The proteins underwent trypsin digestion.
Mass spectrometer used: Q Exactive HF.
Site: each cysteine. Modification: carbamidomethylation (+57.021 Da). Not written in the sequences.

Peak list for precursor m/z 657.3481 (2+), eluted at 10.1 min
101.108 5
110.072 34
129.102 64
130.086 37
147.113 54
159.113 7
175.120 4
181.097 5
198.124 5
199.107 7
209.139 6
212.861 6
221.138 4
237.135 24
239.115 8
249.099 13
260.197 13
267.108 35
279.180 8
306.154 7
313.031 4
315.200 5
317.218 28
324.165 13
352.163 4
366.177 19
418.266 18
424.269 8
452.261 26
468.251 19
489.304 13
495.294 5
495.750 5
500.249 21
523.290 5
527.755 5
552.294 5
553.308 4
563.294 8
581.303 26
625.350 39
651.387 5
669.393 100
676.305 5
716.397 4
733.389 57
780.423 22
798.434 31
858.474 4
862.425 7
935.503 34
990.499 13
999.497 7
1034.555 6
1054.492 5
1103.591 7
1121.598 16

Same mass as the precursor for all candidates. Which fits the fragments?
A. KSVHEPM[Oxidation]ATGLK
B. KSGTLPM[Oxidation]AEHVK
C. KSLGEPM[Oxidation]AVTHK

The answer is A, KSVHEPM[Oxidation]ATGLK. Matching b and y ions: 14 for A, 1 for B and 1 for C.

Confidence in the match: 99%
Interpreted peaks: 669.393 -> y7-CH4SO | 129.102 -> y1-H2O | 733.389 -> y7 | 147.113 -> y1 | 625.350 -> p-CH4SO++ | 130.086 -> y1-NH3 | 267.108 -> HE internal | 110.072 -> H immonium | 798.434 -> y8-CH4SO | 317.218 -> y3 | 452.261 -> b4 | 581.303 -> b5 | 237.135 -> VH internal | 500.249 -> y9++ | 366.177 -> VHE internal | 468.251 -> y9-CH4SO++ | 418.266 -> y4 | 1121.598 -> y11-CH4SO | 324.165 -> SVH internal | 249.099 -> HE-H2O internal | 489.304 -> y5 | 990.499 -> b10-CH4SO | 260.197 -> y2 | 563.294 -> b5-H2O | 424.269 -> a4 | 239.115 -> HE-CO internal | 862.425 -> y8 | 999.497 -> y9 | 199.107 -> b2-NH3 | 306.154 -> SVH-H2O internal | 209.139 -> VH-CO internal | 1034.555 -> y10-CH4SO | 527.755 -> b10++ | 315.200 -> b3 | 198.124 -> b2-H2O | 101.108 -> a1 | 1054.492 -> b10 | 553.308 -> a5